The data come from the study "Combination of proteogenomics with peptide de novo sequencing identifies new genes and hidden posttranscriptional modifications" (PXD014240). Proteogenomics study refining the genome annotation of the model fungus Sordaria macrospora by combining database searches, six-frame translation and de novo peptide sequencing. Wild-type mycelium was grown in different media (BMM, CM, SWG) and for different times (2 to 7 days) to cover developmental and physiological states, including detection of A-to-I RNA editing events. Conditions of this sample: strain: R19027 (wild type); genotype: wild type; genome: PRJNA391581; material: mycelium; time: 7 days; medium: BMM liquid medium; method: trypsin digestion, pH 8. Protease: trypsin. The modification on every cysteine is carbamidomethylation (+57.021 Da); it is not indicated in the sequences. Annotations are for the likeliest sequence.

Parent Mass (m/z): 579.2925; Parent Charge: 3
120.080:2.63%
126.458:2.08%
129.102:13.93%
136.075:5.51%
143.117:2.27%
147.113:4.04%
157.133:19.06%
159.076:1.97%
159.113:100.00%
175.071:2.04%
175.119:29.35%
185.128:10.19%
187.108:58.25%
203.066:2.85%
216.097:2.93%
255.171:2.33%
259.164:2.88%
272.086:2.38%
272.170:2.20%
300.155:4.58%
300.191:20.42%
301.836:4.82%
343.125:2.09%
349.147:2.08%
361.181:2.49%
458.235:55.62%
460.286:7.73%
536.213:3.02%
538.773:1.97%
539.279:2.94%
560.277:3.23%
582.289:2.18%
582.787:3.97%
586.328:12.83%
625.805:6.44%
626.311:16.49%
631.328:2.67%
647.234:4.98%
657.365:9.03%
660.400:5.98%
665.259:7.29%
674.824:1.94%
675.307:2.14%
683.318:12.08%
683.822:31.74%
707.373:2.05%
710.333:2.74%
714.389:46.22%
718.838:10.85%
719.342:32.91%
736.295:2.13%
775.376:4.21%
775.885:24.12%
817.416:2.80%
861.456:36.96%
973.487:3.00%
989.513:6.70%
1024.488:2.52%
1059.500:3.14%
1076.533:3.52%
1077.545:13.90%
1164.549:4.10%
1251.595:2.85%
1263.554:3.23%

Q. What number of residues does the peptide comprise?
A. Its length is 17 residues.

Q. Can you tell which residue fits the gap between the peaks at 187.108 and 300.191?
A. Gap 113.083: leucine or isoleucine (L/I), residue mass 113.084.

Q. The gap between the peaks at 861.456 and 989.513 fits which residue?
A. The spacing of 128.057 matches glutamine (Q), whose residue mass is 128.059.

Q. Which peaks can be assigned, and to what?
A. y1 +R (175.119), y3 +AD (361.181), y4 +P (458.235), y5 +K (586.328), y6 +A (657.365), y7 +G (714.389), y8 +F (861.456), y9 +Q (989.513), y10 +S (1076.533), y10++ (538.773), y11++ +S (582.289), y12++ +S (625.805), y13++ +D (683.318), y14++ +A (718.838), y15++ +L (775.376), b2 +SV (187.108), b3 +L (300.191), y10-NH3 (1059.500), y14-NH3++ (710.333), a2 (159.113), int. LA-CO (157.133), int. SS (175.071), int. LA (185.128), int. DS (203.066), int. SQ (216.097), int. LAD (300.155), immonium F (120.080)

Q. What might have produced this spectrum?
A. SVLADSSSQFGAKPADR, probability 99%

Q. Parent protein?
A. Uncharacterized protein (SMACR_01233, A0A8S8ZNB2), residues 169 to 185.

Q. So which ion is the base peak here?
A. Ion: a2. m/z: 159.113. Corresponds to the first 2 residues (SV), charge 1+, minus CO.

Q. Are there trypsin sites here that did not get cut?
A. No missed sites.

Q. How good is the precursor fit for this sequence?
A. Since the calculated m/z is 579.2918, the error works out to +1.1 ppm.